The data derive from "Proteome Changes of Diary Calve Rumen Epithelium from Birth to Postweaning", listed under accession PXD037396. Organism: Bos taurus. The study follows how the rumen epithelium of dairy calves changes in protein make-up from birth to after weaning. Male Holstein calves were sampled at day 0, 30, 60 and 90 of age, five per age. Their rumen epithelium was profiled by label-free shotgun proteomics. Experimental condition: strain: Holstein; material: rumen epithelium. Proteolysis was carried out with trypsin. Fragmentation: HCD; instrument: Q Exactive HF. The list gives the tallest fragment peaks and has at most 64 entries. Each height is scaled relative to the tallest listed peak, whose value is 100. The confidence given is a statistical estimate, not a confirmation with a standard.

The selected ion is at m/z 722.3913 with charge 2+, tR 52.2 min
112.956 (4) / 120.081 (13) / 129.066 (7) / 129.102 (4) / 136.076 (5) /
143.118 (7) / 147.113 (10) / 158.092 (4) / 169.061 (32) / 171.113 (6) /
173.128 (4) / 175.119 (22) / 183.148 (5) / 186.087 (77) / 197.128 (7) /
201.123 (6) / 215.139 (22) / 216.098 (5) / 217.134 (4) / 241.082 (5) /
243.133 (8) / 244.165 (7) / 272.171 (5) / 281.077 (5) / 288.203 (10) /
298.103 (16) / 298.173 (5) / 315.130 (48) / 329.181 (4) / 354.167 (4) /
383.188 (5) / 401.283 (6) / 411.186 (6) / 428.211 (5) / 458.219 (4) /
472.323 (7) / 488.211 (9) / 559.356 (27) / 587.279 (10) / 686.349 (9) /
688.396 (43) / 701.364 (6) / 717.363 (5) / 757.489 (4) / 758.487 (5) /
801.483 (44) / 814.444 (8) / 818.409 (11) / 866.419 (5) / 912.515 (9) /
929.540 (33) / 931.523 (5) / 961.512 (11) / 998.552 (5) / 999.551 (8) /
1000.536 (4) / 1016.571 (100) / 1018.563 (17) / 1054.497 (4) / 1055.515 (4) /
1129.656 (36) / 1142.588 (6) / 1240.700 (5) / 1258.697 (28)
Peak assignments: y(1) = 175.119, y(2) = 288.203, y(3) = 401.283, y(4) = 472.323, y(5) = 559.356, y(6) = 688.396, y(7) = 801.483, y(8) = 929.540, y(9) = 1016.571, y(10) = 1129.656, y(11) = 1258.697, b(2) = 186.087, b(3) = 315.130, b(4) = 428.211, y(8)-NH3 = 912.515, y(9)-H2O = 998.552, y(9)-NH3 = 999.551, b(2)-NH3 = 169.061, b(3)-NH3 = 298.103, b(4)-NH3 = 411.186, a(2) = 158.092, internal-LS-CO = 173.128, internal-LS = 201.123, internal-EL-CO = 215.139, internal-SQ = 216.098, internal-EL = 243.133, internal-LSQ = 329.181
Likeliest peptide: GQELSQLESAILR
Probability correct: 99%
Alternatives: n/a
Mods: none | Chemical formula: C61H106N18O22 | Calculated monoisotopic mass: 1442.7729 Da | Mass error: -3.4 ppm | Intensity explained: 72% | Cleavages seen: 11 of 12 | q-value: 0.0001 | Taxon: Bos taurus | Observed mass: 1442.768 Da